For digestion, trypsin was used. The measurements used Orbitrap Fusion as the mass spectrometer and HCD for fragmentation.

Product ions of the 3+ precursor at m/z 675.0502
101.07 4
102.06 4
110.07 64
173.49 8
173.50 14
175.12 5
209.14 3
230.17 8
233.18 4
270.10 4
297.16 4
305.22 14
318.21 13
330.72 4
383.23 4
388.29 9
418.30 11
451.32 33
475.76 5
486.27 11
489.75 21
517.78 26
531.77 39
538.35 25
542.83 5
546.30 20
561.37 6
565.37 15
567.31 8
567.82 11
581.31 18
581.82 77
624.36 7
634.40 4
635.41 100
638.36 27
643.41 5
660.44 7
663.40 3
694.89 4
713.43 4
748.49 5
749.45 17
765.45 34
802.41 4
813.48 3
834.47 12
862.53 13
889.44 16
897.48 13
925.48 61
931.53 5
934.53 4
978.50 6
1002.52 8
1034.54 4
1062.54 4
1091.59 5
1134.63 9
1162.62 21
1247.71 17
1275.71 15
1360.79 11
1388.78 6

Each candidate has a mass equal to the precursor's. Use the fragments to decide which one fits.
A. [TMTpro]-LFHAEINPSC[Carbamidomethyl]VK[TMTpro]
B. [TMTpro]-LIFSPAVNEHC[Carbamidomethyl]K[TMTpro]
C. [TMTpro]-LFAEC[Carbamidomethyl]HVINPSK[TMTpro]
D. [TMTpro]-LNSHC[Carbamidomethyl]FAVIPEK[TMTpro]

Option C. The number of matched b and y ions is 3 for A, 5 for B, 13 for C and 2 for D.

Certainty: near certain
Peaks accounted for: 635.41 = y3, 110.07 = imm(H), 925.48 = b5, 531.77 = b6²⁺, 765.45 = b4, 451.32 = y1, 538.35 = y2, 581.31 = b7²⁺, 749.45 = y4, 565.37 = b2, 305.22 = intact tag, 862.53 = y5, 318.21 = y3²⁺, 897.48 = a5, 418.30 = b1, 1062.54 = b6, 1034.54 = a6, 102.06 = imm(E)
Probably mixed in: [TMTpro]-RVC[Carbamidomethyl]EEIAIIPSK[TMTpro]/3 at m/z 675.07, with 748.49 = y4, 978.50 = b5, 1091.59 = b6, 1162.62 = b7, 1275.71 = b8